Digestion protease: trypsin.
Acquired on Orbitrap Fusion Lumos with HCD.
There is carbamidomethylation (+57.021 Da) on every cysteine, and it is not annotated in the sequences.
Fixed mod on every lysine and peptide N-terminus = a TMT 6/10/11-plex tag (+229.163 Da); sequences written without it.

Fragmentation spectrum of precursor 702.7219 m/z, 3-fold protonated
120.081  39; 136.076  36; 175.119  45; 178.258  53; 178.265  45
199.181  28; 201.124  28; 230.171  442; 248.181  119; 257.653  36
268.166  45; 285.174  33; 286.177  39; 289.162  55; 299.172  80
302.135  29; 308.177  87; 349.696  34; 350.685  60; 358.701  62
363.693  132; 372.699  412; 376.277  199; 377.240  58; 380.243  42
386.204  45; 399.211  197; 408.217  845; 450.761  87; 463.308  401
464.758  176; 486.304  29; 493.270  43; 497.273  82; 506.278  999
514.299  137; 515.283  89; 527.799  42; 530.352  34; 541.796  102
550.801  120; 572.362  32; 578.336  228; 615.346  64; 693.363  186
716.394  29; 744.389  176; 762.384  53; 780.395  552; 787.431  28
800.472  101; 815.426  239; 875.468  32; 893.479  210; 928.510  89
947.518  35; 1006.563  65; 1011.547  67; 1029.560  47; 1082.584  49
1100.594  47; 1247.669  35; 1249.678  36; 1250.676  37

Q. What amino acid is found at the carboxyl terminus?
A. Lysine, symbol K.

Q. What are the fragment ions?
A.
Imm-F: 120.08
internal LS: 201.12
tag ion: 230.17
b2++: 257.65
internal ALT-H2O: 268.17
internal ALT: 286.18
b3-H2O++: 299.17
internal TEA: 302.14
b3++: 308.18
b4-H2O++: 363.69
b4++: 372.70
y1: 376.28
b1: 377.24
b5-H2O++: 399.21
b5++: 408.22
y2: 463.31
b6++: 464.76
a2: 486.30
b7-H2O++: 506.28
b2: 514.30
b7++: 515.28
b8-H2O++: 541.80
b8++: 550.80
y3: 578.34
b3: 615.35
y4: 693.36
a4: 716.39
b4: 744.39
y5-H2O: 762.38
y5: 780.40
a5: 787.43
b5: 815.43
y6-H2O: 875.47
y6: 893.48
b6: 928.51
y7: 1006.56
b7-H2O: 1011.55
b7: 1029.56
b8-H2O: 1082.58
b8: 1100.59

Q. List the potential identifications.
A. FHTEALTALLSDDSK
Confidence in the match: 0.99

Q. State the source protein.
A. Eukaryotic peptide chain release factor subunit 1 (Etf1, A0A9J7FC62), residues 131 to 145 (not unique: other genes encoding it, 2).

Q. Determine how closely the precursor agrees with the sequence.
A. m/z calculated: 702.7210. Resulting error: +1.3 ppm.

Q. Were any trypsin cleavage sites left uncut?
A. There are none.